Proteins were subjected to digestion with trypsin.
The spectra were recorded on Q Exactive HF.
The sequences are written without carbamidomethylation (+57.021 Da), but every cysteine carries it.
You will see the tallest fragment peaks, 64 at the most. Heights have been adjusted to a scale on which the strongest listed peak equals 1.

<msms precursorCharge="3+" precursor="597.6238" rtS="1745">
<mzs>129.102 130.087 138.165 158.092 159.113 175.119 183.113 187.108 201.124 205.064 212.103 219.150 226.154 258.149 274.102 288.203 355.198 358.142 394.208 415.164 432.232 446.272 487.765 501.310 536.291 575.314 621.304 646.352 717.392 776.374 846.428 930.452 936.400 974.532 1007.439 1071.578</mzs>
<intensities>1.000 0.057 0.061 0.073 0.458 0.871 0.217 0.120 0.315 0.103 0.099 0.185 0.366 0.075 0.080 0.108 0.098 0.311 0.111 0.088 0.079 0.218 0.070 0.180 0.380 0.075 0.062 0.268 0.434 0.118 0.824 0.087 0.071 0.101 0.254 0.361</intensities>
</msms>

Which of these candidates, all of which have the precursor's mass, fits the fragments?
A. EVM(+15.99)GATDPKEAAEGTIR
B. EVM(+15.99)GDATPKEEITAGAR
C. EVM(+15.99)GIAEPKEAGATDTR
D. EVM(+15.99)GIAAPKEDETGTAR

Result: A, EVM(+15.99)GATDPKEAAEGTIR.

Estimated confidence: very high
Fragment ions: 175.119 y1, 846.428 y8, 717.392 y7, 536.291 y10^2+, 226.154 PK internal, 1071.578 y10, 201.124 a2, 358.142 b3-H2O, 646.352 y6, 446.272 y4, 288.203 y2, 205.064 M(+15.99)G internal, 974.532 y9, 355.198 PKE internal, 415.164 b4-H2O, 575.314 y5, 158.092 y1-NH3, 487.765 y9^2+